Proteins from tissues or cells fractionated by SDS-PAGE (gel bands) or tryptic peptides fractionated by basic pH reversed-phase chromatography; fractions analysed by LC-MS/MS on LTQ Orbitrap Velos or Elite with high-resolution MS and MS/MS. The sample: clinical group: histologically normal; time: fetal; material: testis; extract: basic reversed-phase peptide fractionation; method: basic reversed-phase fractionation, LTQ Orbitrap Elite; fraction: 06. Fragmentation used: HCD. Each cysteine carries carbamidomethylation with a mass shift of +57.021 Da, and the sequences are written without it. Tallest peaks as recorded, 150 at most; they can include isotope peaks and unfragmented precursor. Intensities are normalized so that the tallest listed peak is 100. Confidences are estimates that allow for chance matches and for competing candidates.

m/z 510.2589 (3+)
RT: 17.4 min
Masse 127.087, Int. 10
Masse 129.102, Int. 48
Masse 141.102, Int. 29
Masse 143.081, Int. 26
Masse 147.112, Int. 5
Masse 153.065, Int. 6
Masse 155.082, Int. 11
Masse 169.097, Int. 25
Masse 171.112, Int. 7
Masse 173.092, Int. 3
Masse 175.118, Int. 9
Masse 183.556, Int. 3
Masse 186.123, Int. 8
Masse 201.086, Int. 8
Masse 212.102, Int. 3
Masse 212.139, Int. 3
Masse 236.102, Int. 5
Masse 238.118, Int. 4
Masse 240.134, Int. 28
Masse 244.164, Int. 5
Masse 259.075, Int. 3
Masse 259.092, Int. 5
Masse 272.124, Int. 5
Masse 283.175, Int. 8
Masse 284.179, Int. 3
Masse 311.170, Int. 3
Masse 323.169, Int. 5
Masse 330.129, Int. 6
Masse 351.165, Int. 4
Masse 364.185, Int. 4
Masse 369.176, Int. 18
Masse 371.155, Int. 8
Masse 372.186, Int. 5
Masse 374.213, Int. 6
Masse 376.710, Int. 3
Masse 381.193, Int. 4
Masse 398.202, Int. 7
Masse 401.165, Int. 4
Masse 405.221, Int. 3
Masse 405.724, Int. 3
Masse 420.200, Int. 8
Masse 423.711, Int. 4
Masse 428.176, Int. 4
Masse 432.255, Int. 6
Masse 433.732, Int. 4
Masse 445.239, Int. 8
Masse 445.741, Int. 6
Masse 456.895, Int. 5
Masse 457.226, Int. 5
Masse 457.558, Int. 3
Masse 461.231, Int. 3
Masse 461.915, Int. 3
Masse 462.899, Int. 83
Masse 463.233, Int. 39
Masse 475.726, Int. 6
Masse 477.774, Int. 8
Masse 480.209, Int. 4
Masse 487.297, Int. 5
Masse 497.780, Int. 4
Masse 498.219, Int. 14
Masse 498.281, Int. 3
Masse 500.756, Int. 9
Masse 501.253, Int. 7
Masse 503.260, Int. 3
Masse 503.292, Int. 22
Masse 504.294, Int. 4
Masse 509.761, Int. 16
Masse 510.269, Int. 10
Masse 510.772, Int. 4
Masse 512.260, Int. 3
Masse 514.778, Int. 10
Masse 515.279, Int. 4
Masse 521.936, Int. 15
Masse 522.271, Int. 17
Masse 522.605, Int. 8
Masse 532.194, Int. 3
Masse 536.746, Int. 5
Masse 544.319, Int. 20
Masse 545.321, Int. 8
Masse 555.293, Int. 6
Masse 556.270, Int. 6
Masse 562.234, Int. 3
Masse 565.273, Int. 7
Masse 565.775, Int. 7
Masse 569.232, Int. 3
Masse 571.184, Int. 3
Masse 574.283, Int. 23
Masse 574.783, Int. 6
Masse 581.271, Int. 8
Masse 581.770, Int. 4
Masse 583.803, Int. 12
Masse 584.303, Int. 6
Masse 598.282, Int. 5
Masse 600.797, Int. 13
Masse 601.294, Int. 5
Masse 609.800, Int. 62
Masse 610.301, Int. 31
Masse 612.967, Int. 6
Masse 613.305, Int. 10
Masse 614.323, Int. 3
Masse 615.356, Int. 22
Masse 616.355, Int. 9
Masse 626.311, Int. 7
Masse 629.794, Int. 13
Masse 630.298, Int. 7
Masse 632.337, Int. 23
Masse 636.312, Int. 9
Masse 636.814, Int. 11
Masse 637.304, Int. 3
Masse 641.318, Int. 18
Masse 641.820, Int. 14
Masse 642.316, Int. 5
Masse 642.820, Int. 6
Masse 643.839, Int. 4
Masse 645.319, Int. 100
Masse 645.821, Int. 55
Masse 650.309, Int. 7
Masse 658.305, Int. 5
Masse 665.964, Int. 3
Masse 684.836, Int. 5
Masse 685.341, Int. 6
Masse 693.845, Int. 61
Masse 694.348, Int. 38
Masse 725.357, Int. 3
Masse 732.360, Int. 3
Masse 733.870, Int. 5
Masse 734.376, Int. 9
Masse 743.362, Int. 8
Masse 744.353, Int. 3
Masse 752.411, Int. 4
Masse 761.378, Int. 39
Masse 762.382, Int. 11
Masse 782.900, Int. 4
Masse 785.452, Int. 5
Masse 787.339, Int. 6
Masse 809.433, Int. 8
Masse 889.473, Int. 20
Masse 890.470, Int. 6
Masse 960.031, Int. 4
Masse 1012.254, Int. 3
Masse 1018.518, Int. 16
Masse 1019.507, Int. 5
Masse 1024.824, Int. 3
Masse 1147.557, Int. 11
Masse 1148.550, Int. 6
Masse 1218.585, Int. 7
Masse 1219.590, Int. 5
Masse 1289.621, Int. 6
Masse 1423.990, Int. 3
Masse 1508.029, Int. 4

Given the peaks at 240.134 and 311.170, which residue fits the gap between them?
gap=71.036; residue=alanine (A); residue mass=71.037

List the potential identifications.
AAPAAEEKEEAREK
Estimated probability: 0.99
Runners-up: none in contention

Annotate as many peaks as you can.
y11(2+) 645.319
y12(3+) 462.899
y10(2+) 609.800
y12(2+) 693.845
y11(2+) M+1 645.821
y1-H2O 129.102
y12(3+) M+1 463.233
y6 761.378
y12(2+) M+1 694.348
y10(2+) M+1 610.301
AP-CO internal 141.102
b3 240.134
b2 143.081
AP internal 169.097
y9(2+) 574.283
y5 632.337
y4 503.292
y7 889.473
PAAE internal 369.176
y8 1018.518
PAAEE internal 498.219
y10-H2O(2+) 600.797
y9 1147.557
y6 M+1 762.382
y11-H2O(2+) M+1 636.814
y8-H2O(2+) 500.756
y11-H2O(2+) 636.312
y7(2+) 445.239
a4 283.175
AE internal 201.086
y6-H2O 743.362
y10 1218.585
PAAEEK internal 626.311
y8-H2O(2+) M+1 501.253
y9-H2O(2+) 565.273
y9-H2O(2+) M+1 565.775
y9(2+) M+1 574.783
y3 432.255
y11 1289.621
y12-H2O(2+) M+1 685.341
y9 M+1 1148.550
y7(2+) M+1 445.741
y7 M+1 890.470
AEE internal 330.129
y6-H2O(2+) 372.186
AAE internal 272.124
y10 M+1 1219.590
y10-H2O(2+) M+1 601.294
y12-H2O(2+) 684.836
EE internal 259.092
y1 147.112
y4 M+1 504.294
AAEE internal 401.165
y6(2+) 381.193
y6-NH3 744.353
a4 M+1 284.179
y5-H2O 614.323
AE-CO internal 173.092
a3 212.139
b4 311.170